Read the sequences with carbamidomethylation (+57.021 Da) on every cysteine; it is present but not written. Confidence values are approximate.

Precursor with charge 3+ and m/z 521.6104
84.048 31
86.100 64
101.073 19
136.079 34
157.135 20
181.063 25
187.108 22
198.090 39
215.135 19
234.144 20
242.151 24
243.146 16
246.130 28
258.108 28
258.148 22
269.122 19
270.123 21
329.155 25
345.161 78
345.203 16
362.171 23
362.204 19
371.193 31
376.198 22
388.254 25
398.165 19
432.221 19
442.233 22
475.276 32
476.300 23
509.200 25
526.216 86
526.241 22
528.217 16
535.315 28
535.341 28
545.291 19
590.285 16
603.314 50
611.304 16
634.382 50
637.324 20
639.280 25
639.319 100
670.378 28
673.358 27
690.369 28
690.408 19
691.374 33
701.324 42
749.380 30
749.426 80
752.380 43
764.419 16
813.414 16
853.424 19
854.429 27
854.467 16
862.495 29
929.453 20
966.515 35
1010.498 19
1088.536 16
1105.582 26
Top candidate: ALCIDQLDVFLQK
Confidence in the match: 99%
Modifications: only the fixed ones
Formula: C70H115N17O21S
Monoisotopic mass: 1561.8174 Da
Error: -5.1 ppm
Protein's organism: Homo sapiens
Order not shown by the fragments: A1-C3, D5-Q6, L11-K13
Peak labels: 749.426 is y6, 345.161 is b3, 634.382 is y5, 701.324 is b6, 862.495 is y7, 535.315 is y4, 1105.582 is y9, 388.254 is y3, 362.171 is int DVF, 258.148 is y2-NH3, 929.453 is b8, 157.135 is a2, 1010.498 is b9-H2O, 1088.536 is y9-NH3

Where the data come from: The biological material was derived from Homo sapiens. Digestion: trypsin. The experiment used TripleTOF 5600 as its mass spectrometer.